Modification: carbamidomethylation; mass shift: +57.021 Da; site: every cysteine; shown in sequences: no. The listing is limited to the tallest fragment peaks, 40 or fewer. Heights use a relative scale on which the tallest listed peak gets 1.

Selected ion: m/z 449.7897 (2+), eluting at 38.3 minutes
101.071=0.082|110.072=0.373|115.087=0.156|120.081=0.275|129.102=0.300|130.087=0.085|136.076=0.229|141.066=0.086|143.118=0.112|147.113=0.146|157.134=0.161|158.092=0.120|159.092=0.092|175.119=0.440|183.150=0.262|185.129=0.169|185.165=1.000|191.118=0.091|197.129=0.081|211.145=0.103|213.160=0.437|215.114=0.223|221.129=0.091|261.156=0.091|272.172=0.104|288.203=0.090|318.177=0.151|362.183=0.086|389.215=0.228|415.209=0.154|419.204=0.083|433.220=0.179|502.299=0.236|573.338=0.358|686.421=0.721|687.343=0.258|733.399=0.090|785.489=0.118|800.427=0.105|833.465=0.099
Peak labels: 147.113 [y1+] | 502.299 [y5+] | 573.338 [y6+] | 686.421 [y7+] | 213.160 [b2+] | 129.102 [y1-H2O+] | 130.087 [y1-NH3+] | 185.165 [a2+]
Match: VLIANGALK
Certainty: firm
Intensity explained: 40%
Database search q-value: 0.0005
From protein: ATP-binding cassette sub-family A member 6 (Abca6, Q8K441)
Location: 684-692
Organism: Mus musculus
Observed mass: 897.565 Da
Stretches of unproven order: V1-L2, N5-L8

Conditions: Sample: Mus musculus. Conditions of this sample: strain: T. gondii ME49 expressing GFP and luciferase; material: bone marrow-derived dendritic cells; treatment: Toxoplasma gondii infection; time: 2 h post-infection. Digestion of the proteins employed trypsin. MS2 spectra: HCD, acquired on Q Exactive HF.